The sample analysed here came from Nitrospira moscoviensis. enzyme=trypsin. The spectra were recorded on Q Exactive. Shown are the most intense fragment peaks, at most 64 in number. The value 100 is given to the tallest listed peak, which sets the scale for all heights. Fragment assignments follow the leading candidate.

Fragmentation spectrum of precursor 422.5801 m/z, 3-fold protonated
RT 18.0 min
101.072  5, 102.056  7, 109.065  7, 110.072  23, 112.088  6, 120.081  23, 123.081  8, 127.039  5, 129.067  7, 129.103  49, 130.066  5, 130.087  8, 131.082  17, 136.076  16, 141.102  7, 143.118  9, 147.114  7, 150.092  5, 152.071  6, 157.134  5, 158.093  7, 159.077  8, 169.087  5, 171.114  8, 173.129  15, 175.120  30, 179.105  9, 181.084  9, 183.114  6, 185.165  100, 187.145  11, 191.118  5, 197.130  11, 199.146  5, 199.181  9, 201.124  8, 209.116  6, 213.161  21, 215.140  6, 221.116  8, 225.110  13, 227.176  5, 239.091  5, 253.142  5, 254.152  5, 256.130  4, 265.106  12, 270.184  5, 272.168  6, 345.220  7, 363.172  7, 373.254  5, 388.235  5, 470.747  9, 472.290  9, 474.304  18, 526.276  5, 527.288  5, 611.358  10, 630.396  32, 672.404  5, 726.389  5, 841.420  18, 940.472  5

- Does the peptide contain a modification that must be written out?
  No modifications to list.

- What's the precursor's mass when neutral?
  1264.718 Da, the result of (m/z minus 1.00728) times 3.

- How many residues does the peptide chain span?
  Peptide length = 11 residues.

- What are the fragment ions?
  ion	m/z
y1 +R	175.12
y3 +VV	373.25
y4 +T	474.30
y5 +H	611.36
y6 +D	726.39
y7 +D	841.42
y8 +V	940.47
y8(2+)	470.75
y9(2+) +L	527.29
b2 +VL	213.16
y1-NH3	158.09
a2	185.17
imm H	110.07
imm R-NH3	112.09

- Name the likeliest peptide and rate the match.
  VLLVDDHTVVR
Probability: 99%
Next best: none